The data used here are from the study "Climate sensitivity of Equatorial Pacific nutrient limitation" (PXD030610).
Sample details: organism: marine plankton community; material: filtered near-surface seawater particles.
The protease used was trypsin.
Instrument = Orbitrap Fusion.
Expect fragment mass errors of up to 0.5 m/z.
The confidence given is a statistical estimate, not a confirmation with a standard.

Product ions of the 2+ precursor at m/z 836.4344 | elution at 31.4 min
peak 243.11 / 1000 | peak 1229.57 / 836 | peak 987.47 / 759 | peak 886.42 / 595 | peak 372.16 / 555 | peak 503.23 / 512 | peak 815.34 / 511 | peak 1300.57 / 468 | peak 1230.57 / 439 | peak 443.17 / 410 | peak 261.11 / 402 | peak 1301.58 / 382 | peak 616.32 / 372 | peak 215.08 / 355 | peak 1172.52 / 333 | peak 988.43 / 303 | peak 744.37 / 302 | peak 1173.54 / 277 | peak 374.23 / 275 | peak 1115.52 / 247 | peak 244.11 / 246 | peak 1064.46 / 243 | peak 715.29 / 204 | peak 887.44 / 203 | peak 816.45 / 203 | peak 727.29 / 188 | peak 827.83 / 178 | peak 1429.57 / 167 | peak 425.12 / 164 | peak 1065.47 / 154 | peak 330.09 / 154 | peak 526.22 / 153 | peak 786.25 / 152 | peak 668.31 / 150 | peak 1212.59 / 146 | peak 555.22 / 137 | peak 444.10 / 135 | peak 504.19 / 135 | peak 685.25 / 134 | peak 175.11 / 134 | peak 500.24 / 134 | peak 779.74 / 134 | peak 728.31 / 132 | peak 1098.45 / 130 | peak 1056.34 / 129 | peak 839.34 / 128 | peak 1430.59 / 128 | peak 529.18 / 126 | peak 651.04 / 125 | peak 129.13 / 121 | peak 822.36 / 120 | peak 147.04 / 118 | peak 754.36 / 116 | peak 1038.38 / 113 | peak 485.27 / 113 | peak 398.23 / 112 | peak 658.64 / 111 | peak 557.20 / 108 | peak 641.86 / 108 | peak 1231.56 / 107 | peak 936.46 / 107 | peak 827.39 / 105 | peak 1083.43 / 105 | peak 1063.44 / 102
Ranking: {"LEEQGGATAAQIE[+14.0157]VNK": "60%", "none of these": "40%"}
Neutral mass: 1670.854 Da
Peaks accounted for:
mz,ion
243.11,b2
987.47,y9
886.42,y8
372.16,b3
503.23,y4
815.34,y7
1300.57,y13
261.11,y2
1301.58,y13 13C
616.32,y5
215.08,a2
1172.52,y12
988.43,y9 13C
744.37,y6
1173.54,y12 13C
1115.52,y11
715.29,y14²⁺
887.44,y8 13C
816.45,y7 13C
727.29,y6-NH3
1429.57,y14
786.25,b8
668.31,b7-NH3
504.19,y4 13C
685.25,b7
500.24,b4
779.74,y15²⁺
1056.34,b11
839.34,b9-H2O
1430.59,y14 13C
529.18,a5
651.04,y13²⁺
129.13,y1-H2O
147.04,y1
1038.38,b11-H2O
485.27,y4-H2O or y9-H2O²⁺
557.20,b5
827.39,parent-H2O²⁺